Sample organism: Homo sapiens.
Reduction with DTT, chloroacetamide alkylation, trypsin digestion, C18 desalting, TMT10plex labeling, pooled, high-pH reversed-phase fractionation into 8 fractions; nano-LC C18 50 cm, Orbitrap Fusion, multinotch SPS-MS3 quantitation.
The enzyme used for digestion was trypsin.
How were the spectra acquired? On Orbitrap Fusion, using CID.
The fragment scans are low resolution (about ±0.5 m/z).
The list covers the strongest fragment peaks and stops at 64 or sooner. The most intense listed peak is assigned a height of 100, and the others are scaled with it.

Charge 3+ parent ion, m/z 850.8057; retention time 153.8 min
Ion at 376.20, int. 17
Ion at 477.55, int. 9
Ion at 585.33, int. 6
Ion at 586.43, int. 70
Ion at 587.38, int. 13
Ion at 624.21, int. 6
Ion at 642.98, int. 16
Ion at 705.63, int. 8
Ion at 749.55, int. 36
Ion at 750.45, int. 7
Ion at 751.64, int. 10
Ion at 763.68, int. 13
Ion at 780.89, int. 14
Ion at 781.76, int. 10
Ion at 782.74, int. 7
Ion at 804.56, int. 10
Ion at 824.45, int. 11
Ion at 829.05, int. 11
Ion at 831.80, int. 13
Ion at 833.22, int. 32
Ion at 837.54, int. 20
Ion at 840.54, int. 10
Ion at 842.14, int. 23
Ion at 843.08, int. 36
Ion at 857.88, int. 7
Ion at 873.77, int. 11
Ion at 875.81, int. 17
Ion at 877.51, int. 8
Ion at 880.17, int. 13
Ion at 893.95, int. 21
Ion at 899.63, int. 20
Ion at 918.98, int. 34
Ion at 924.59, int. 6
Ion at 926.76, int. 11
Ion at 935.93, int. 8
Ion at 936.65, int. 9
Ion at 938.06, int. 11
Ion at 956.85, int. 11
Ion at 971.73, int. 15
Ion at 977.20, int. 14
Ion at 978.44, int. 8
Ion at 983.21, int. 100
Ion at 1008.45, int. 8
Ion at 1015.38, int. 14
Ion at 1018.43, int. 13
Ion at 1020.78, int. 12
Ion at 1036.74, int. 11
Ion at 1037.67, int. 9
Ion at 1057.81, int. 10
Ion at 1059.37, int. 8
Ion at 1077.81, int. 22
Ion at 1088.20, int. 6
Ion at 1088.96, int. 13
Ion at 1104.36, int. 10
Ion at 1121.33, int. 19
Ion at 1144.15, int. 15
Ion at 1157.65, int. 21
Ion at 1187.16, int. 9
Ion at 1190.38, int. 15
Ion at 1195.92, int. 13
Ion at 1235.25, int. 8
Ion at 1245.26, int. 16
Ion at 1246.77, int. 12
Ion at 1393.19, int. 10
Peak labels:
376.20 y1 +K(+229.16)
586.43 y3 +PL
749.55 y4 +Y
877.51 y5 +Q
585.33 b3 +(+229.16)-LLE
642.98 b8(2+)
780.89 b10(2+) +FE
837.54 b11(2+) +I
983.21 b13(2+) +QY
1088.20 b15(2+) +PL
587.38 y3 isotope
750.45 y4 isotope
Candidates:
1. (+229.16)-LLEFFQNYFEIQYPLK(+229.16)	0.90
Calculated mass: 2549.3976 Da | Precursor mass error: -0.9 ppm | Matched intensity: 31% | Backbone bonds with an ion: 7 of 15 | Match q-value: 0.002 | Protein: Leucyl-cystinyl aminopeptidase (LNPEP, Q9UIQ6) | Position in protein: 400-415 | Residues whose order the peaks leave open: L1-E3, F4-Y8, F9-E10, P14-L15